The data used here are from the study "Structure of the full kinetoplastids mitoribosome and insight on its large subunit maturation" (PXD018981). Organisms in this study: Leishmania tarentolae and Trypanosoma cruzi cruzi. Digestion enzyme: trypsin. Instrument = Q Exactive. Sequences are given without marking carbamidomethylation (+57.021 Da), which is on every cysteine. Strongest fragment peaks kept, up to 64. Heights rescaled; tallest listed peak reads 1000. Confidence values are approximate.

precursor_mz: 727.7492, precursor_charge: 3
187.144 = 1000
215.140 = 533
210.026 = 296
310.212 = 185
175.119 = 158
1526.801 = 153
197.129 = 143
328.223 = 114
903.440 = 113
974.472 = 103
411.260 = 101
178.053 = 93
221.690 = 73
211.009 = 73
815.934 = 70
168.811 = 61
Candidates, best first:
- TIITLLPVVEKAPKENMER - high
PTMs: none; Calculated mass: 2180.2239 Da; Share of listed intensity explained: 80%; Bonds covered: 6 of 18; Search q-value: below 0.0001; From protein: Mitochondrial RNA binding complex 1 subunit (LtaPh_2119400, A0A640KLW5); Location: 110-128; Organism: Leishmania tarentolae; Neutral mass: 2180.226 Da; Stretches of unproven order: T1-I2, T4-L6, P7-K11, P13-E18
Annotation: 175.119 (y1), 187.144 (a2), 197.129 (b2-H2O), 215.140 (b2), 310.212 (b3-H2O), 328.223 (b3), 411.260 (b4-H2O), 903.440 (y7), 974.472 (y8), 1526.801 (y13)